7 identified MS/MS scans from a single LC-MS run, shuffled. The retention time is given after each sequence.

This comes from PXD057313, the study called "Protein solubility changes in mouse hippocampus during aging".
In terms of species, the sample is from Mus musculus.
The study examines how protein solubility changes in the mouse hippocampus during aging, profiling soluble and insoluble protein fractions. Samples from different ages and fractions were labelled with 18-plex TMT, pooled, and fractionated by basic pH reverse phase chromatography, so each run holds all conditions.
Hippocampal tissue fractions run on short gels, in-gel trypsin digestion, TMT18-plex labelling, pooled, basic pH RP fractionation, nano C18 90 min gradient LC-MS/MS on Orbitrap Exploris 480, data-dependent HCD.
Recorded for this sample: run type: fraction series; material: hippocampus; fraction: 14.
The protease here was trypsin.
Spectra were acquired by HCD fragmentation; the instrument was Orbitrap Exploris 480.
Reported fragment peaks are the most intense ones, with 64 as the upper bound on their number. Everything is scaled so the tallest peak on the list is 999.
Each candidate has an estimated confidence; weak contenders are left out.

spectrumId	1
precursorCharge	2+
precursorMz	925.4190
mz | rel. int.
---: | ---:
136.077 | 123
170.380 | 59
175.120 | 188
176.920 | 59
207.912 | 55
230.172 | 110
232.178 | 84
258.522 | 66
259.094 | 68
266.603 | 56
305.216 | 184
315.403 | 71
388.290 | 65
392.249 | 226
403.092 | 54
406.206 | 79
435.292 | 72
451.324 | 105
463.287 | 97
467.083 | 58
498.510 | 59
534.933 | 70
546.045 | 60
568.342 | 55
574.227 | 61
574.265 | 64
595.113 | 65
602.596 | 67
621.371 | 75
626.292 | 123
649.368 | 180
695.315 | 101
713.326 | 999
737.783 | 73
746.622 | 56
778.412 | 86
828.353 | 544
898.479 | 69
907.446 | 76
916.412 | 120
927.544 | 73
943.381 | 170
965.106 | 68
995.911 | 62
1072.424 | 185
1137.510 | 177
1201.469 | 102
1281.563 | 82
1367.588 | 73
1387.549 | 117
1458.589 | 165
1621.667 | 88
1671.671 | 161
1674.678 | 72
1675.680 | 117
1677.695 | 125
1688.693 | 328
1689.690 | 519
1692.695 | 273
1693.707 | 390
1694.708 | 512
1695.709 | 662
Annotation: 175.120 (y1+ +R) | 406.206 (y4+ +GSS) | 626.292 (y6+ +GY) | 713.326 (y7+ +S) | 828.353 (y8+ +D) | 943.381 (y9+ +D) | 1072.424 (y10+ +E) | 1201.469 (y11+ +E) | 1387.549 (y12+ +W) | 1458.589 (y13+ +A) | 392.249 (b1+ +(+304.21)-S) | 463.287 (b2+ +A) | 649.368 (b3+ +W) | 778.412 (b4+ +E) | 907.446 (b5+ +E) | 1137.510 (b7+ +DD) | 1281.563 (b9+ +SG) | 695.315 (y7-H2O+) | 435.292 (a2+) | 621.371 (a3+) | 916.412 (parent-H2O++) | 259.094 (internal EE) | 136.077 (immonium Y) | 305.216 (cleaved tag)
ID: (+304.21)-SAWEEDDSGYGSSR
Match confidence: 99%
Retention time: 69.4 min

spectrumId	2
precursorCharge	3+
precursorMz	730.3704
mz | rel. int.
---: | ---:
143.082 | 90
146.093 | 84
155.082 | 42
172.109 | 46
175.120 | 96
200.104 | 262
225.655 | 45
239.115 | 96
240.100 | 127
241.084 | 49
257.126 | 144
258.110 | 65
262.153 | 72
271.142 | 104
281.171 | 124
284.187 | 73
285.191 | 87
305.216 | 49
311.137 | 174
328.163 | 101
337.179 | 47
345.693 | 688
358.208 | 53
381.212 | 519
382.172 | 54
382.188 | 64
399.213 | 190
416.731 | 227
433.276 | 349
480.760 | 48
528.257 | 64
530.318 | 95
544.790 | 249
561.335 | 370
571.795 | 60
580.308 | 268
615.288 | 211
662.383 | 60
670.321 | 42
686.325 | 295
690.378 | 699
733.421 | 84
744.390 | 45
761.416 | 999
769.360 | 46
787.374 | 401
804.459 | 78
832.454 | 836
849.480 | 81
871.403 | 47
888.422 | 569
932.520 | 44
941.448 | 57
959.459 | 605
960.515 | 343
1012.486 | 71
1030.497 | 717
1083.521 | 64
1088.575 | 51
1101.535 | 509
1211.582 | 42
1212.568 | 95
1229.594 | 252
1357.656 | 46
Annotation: 175.120 (y1+ +R) | 262.153 (y2+ +S) | 399.213 (y3+ +H) | 528.257 (y4+ +E) | 615.288 (y5+ +S) | 686.325 (y6+ +A) | 787.374 (y7+ +T) | 888.422 (y8+ +T) | 959.459 (y9+ +A) | 1030.497 (y10+ +A) | 1101.535 (y11+ +A) | 1229.594 (y12+ +Q) | 1357.656 (y13+ +Q) | 433.276 (b1+ +(+304.21)-Q) | 561.335 (b2+ +Q) | 690.378 (b3+ +E) | 761.416 (b4+ +A) | 832.454 (b5+ +A) | 960.515 (b6+ +Q) | 1088.575 (b7+ +Q) | 382.188 (y3-NH3+) | 769.360 (y7-H2O+) | 871.403 (y8-NH3+) | 941.448 (y9-H2O+) | 1012.486 (y10-H2O+) | 1083.521 (y11-H2O+) | 1211.582 (y12-H2O+) | 1212.568 (y12-NH3+) | 670.321 (y13-H2O++) | 744.390 (b4-NH3+) | 662.383 (a3+) | 733.421 (a4+) | 804.459 (a5+) | 932.520 (a6+) | 143.082 (internal AA) | 172.109 (internal AQ-CO) | 200.104 (internal AQ) | 240.100 (internal QE-H2O) | 257.126 (internal QQ) | 258.110 (internal QE) | 271.142 (internal AAQ) | 328.163 (internal AQQ) | 305.216 (cleaved tag)
ID: (+304.21)-QQEAAQQAAATTASEHSR
Match confidence: 99%
Retention time: 36.5 min

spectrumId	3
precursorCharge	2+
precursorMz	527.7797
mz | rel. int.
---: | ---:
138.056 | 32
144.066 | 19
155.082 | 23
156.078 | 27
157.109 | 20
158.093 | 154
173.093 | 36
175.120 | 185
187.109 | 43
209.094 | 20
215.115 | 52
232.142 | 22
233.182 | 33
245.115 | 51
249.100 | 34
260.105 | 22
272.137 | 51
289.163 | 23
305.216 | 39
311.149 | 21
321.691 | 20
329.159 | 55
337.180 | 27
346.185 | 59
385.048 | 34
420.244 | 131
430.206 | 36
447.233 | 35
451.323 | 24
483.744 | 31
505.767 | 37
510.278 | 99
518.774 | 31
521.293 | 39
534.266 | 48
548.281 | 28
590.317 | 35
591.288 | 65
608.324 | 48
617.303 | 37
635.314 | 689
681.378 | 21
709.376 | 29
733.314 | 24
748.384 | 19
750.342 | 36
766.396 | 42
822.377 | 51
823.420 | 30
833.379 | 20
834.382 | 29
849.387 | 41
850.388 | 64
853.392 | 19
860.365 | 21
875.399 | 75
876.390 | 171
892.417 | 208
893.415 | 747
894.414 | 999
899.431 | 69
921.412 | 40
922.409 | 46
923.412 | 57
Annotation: 175.120 (y1+ +R) | 232.142 (y2+ +G) | 289.163 (y3+ +G) | 346.185 (y4+ +G) | 447.233 (y5+ +T) | 534.266 (y6+ +S) | 635.314 (y7+ +T) | 420.244 (b1+ +(+304.21)-D) | 521.293 (b2+ +T) | 608.324 (b3+ +S) | 709.376 (b4+ +T) | 766.396 (b5+ +G) | 823.420 (b6+ +G) | 157.109 (y1-H2O+) | 158.093 (y1-NH3+) | 215.115 (y2-NH3+) | 272.137 (y3-NH3+) | 329.159 (y4-NH3+) | 430.206 (y5-NH3+) | 617.303 (y7-H2O+) | 590.317 (b3-H2O+) | 748.384 (b5-H2O+) | 681.378 (a4+) | 518.774 (parent-H2O++) | 305.216 (cleaved tag)
ID: (+304.21)-DTSTGGGR
Match confidence: 99%
Retention time: 9.9 min

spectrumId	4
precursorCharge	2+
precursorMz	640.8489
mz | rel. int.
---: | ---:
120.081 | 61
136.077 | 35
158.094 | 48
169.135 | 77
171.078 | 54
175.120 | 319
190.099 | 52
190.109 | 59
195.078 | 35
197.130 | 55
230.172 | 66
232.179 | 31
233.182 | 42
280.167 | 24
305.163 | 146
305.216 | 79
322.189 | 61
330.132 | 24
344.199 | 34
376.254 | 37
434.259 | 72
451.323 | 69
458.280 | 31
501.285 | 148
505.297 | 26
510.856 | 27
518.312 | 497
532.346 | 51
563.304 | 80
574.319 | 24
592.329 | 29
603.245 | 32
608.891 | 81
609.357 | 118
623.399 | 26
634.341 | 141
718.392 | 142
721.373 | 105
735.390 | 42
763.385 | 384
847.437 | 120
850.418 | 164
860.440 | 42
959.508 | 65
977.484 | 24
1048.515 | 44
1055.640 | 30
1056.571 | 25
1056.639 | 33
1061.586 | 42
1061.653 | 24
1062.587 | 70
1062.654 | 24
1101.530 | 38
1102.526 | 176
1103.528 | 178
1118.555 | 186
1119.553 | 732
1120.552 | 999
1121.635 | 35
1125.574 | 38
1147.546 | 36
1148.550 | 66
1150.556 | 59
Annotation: 175.120 (y1+ +R) | 322.189 (y2+ +F) | 518.312 (y4+ +PV) | 718.392 (y6+ +AE) | 847.437 (y7+ +E) | 434.259 (b1+ +(+304.21)-E) | 563.304 (b2+ +E) | 634.341 (b3+ +A) | 763.385 (b4+ +E) | 860.440 (b5+ +P) | 959.508 (b6+ +V) | 158.094 (y1-NH3+) | 305.163 (y2-NH3+) | 501.285 (y4-NH3+) | 735.390 (a4+) | 330.132 (internal EAE) | 344.199 (internal PVF) | 120.081 (immonium F) | 305.216 (cleaved tag)
ID: (+304.21)-EEAEPVFR
Match confidence: 99%
Retention time: 63.1 min

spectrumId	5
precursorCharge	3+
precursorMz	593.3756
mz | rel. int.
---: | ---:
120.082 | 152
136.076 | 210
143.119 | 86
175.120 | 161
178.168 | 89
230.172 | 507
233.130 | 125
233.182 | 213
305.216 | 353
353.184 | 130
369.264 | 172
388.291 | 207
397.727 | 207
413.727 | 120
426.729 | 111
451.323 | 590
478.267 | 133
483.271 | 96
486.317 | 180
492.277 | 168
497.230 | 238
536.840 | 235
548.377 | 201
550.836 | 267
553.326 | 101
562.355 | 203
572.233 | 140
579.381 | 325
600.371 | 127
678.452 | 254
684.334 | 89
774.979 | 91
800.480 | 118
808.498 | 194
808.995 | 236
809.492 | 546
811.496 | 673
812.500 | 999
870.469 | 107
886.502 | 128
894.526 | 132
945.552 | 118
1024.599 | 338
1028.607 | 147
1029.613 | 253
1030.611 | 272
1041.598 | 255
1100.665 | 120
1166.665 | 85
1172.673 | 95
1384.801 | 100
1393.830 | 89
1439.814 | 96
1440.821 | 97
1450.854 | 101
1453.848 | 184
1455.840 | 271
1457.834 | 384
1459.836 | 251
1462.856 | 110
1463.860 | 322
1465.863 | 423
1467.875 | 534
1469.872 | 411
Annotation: 451.323 (y1+ +K(+304.21)) | 579.381 (y2+ +Q) | 678.452 (y3+ +V) | 894.526 (y5+ +SE) | 1041.598 (y6+ +F) | 369.264 (b1++ +(+304.21)-K(+304.21)) | 486.317 (b3++ +FS) | 1100.665 (b4+ +E) | 550.836 (b4++) | 600.371 (b5++ +V) | 562.355 (y2-NH3+) | 120.082 (immonium F) | 305.216 (cleaved tag)
ID: (+304.21)-K(+304.21)FSEVQK(+304.21)
Match confidence: 99%
Retention time: 81.5 min

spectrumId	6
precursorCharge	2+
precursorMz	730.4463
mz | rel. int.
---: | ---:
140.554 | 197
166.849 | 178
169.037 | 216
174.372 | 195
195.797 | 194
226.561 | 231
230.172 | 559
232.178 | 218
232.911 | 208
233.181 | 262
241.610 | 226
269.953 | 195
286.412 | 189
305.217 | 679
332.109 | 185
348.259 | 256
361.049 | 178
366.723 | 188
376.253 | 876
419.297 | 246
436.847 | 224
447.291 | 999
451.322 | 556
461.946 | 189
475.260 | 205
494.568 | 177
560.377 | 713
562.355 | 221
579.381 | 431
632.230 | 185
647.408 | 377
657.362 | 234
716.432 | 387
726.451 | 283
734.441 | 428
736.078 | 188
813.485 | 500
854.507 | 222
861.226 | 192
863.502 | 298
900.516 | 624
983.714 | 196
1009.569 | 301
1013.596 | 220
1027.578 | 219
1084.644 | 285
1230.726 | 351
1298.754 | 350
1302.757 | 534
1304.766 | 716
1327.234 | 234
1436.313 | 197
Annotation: 451.322 (y1+ +K(+304.21)) | 579.381 (y2+ +Q) | 726.451 (y3+ +F) | 813.485 (y4+ +S) | 900.516 (y5+ +S) | 1013.596 (y6+ +L) | 1084.644 (y7+ +A) | 376.253 (b1+ +(+304.21)-A) | 447.291 (b2+ +A) | 560.377 (b3+ +L) | 647.408 (b4+ +S) | 734.441 (b5+ +S) | 1009.569 (b7+ +FQ) | 562.355 (y2-NH3+) | 716.432 (b5-H2O+) | 863.502 (b6-H2O+) | 348.259 (a1+) | 419.297 (a2+) | 305.217 (cleaved tag)
ID: (+304.21)-AALSSFQK(+304.21)
Match confidence: 99%
Retention time: 88.8 min

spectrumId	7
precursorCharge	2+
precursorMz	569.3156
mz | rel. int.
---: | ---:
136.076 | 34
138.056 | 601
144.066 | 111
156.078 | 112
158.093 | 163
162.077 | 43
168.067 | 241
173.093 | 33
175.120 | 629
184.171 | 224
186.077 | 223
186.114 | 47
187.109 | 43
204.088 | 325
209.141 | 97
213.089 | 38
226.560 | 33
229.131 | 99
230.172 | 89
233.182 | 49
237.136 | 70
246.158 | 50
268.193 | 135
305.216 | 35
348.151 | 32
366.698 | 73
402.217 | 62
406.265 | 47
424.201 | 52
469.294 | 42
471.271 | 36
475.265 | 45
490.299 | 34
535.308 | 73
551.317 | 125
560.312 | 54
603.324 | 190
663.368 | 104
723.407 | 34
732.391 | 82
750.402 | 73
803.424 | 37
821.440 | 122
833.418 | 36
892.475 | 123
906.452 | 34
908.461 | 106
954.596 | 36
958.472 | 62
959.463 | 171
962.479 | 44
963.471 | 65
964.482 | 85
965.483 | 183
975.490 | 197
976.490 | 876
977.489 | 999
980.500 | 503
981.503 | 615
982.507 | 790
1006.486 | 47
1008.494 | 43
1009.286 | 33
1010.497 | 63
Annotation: 175.120 (y1+ +R) | 246.158 (y2+ +A) | 475.265 (y5+ +SAA) | 603.324 (y6+ +Q) | 406.265 (b1+ +(+304.21)-T) | 535.308 (b2+ +E) | 663.368 (b3+ +Q) | 750.402 (b4+ +S) | 821.440 (b5+ +A) | 892.475 (b6+ +A) | 158.093 (y1-NH3+) | 229.131 (y2-NH3+) | 732.391 (b4-H2O+) | 803.424 (b5-H2O+) | 560.312 (parent-H2O++) | 305.216 (cleaved tag)
ID: (+304.21)-TEQSAAAR
Match confidence: 99%
Retention time: 11.2 min